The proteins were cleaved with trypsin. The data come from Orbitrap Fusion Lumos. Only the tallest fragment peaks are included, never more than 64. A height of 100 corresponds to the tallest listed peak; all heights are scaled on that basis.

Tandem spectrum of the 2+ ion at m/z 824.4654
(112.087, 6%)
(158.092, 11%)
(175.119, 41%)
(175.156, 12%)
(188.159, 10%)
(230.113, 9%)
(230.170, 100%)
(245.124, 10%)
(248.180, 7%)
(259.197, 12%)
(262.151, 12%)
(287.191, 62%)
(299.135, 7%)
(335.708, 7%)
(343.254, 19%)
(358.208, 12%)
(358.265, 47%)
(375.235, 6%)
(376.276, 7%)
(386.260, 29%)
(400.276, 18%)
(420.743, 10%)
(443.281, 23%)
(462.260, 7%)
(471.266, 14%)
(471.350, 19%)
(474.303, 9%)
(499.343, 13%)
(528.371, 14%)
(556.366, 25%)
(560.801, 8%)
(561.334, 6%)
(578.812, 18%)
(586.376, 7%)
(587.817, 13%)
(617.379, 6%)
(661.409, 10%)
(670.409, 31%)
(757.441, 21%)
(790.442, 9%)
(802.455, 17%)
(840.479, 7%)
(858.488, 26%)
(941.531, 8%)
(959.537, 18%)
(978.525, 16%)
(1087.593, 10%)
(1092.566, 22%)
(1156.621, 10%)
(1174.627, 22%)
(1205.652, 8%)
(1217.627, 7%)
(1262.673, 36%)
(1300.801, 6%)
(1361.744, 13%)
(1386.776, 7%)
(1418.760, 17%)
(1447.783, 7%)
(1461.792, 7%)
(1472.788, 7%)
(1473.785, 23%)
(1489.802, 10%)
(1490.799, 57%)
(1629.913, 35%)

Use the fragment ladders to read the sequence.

The precursor sits at m/z 824.4654 with charge 2+, so the neutral mass is 1646.916 Da.

y ions, from the C-terminus, starting at water plus a proton (19.018):
y1 175.119: +156.101 = R
y2 262.151: +87.032 = S
y3 375.235: +113.084 = L/I
y4 474.303: +99.068 = V
y5 561.334: +87.031 = S
y7 790.442: +229.108 = possibly Q + T (order not shown)
y9 978.525: +188.083 = possibly S + T (order not shown)
y10 1092.566: +114.041 = N
y11 1205.652: +113.086 = L/I
y12 1262.673: +57.021 = G
y13 1361.744: +99.071 = V
From the last y ion to the whole peptide (MH+): 286.18 = G with the terminal +229.16

Series: b; read from: N-terminus; start: a proton (1.007):
b1 287.191: +286.184 = G with the terminal +229.16
b2 386.260: +99.069 = V
b3 443.281: +57.021 = G
b4 556.366: +113.085 = L/I
b5 670.409: +114.043 = N
b6 757.441: +87.032 = S
b7 858.488: +101.047 = T
b8 959.537: +101.049 = T
b9 1087.593: +128.056 = Q
b10 1174.627: +87.034 = S
b12 1386.776: +212.149 = possibly L/I + V (order not shown)
Taking water and the last b ion from MH+ leaves 243.14 = possibly R + S (order not shown)

This spectrum was matched to [TMT6plex]-GVGLNSTTQSVLSR, which has a computed mass of 1646.915 Da. The mass differences alone cannot distinguish L from I.

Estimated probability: 99%
What each peak is: Imm-R-NH3 (112.087), y1-NH3 (158.092), y1 (175.119), internal TQ (230.113), intact tag (230.170), y2-NH3 (245.124), a1 (259.197), y2 (262.151), b1 (287.191), y3-NH3 (358.208), a2 (358.265), y3 (375.235), b2 (386.260), b3 (443.281), y4 (474.303), a4 (528.371), b4 (556.366), y5 (561.334), b5 (670.409), b6 (757.441), y7 (790.442), b7-H2O (840.479), b7 (858.488), b8-H2O (941.531), b8 (959.537), y9 (978.525), b9 (1087.593), y10 (1092.566), b10-H2O (1156.621), b10 (1174.627), y11 (1205.652), y12 (1262.673), y13 (1361.744), b12 (1386.776)